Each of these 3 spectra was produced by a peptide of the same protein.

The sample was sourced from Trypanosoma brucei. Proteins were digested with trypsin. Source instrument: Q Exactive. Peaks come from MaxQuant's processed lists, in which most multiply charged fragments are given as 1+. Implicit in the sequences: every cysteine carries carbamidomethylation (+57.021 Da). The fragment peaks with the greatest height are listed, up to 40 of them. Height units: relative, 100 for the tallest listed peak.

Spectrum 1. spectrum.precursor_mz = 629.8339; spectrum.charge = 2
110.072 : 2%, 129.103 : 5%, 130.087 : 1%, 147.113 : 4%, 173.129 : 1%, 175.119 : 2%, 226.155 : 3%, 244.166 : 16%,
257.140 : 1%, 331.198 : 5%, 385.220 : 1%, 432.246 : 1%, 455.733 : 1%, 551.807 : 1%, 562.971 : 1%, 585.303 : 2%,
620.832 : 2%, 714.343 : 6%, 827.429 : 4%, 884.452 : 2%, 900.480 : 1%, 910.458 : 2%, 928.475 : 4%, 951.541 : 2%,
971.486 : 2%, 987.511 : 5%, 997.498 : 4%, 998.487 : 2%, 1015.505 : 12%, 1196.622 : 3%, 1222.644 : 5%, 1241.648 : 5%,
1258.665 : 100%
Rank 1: RVEAEELTSPK
How sure: 0.99
Assigned peaks: 1258.665 = precursor, 244.166 = y2, 1015.505 = b9, 714.343 = b6, 987.511 = a9, 129.103 = y1-H2O, 331.198 = y3, 928.475 = b8, 827.429 = b7, 997.498 = b9-H2O, 147.113 = y1, 226.155 = y2-H2O, 910.458 = b8-H2O, 620.832 = precursor-H2O++, 585.303 = b5, 998.487 = b9-NH3, 900.480 = a8, 432.246 = y4, 455.733 = b8-H2O++, 130.087 = y1-NH3, 385.220 = b3

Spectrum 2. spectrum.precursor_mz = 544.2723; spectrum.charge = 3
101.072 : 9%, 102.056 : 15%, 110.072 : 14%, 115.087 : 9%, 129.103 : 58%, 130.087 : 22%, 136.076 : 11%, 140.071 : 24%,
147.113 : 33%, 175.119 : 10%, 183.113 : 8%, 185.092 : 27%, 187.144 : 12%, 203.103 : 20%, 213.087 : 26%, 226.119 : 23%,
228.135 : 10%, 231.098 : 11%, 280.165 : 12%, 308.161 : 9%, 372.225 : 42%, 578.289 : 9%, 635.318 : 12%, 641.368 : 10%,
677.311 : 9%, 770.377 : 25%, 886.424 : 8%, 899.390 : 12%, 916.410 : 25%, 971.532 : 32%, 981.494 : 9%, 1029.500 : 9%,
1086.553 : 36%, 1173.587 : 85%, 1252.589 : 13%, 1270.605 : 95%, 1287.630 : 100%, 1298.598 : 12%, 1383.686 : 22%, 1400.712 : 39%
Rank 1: ETLNSDSSRPATPQK
How sure: 0.99
Assigned peaks: 1287.630 = y12, 1270.605 = y12-NH3, 1173.587 = y11, 129.103 = y1-H2O, 372.225 = y3, 1400.712 = y13, 1086.553 = y10, 147.113 = y1, 971.532 = y9, 213.087 = b2-H2O, 226.119 = int(PQ), 1383.686 = y13-NH3, 130.087 = y1-NH3, 203.103 = a2, 102.056 = a1, 635.318 = y12-H2O++, 231.098 = b2, 641.368 = y6, 228.135 = y4-H2O++, 101.072 = imm. Q, 578.289 = y11-H2O++

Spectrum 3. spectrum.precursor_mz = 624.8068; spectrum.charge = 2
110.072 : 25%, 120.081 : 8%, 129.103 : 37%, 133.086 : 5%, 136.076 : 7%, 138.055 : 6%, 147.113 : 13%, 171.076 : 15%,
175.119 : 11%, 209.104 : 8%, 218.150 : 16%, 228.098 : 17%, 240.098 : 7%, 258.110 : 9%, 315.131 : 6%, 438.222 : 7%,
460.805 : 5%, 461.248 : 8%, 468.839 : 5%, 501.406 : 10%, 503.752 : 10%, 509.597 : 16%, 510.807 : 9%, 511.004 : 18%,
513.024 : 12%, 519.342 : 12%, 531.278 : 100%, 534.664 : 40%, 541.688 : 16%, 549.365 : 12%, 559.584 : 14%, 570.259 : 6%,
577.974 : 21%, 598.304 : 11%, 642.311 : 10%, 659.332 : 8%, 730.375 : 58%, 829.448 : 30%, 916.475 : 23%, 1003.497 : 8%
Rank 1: GSTSSVAQPSEAK
How sure: 0.99
Assigned peaks: 531.278 = y5, 730.375 = y7, 129.103 = y1-H2O, 829.448 = y8, 916.475 = y9, 228.098 = b3-H2O, 218.150 = y2, 147.113 = y1, 642.311 = y6-NH3, 659.332 = y6, 1003.497 = y10, 315.131 = b4-H2O

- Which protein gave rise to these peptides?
  Starmaker (Tb03.30P12.690, Q57ZC1).

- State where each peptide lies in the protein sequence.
  RVEAEELTSPK (142-152), ETLNSDSSRPATPQK (228-242), GSTSSVAQPSEAK (288-300).

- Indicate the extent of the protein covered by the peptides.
  Covered: 39 of 867 residues = 4%.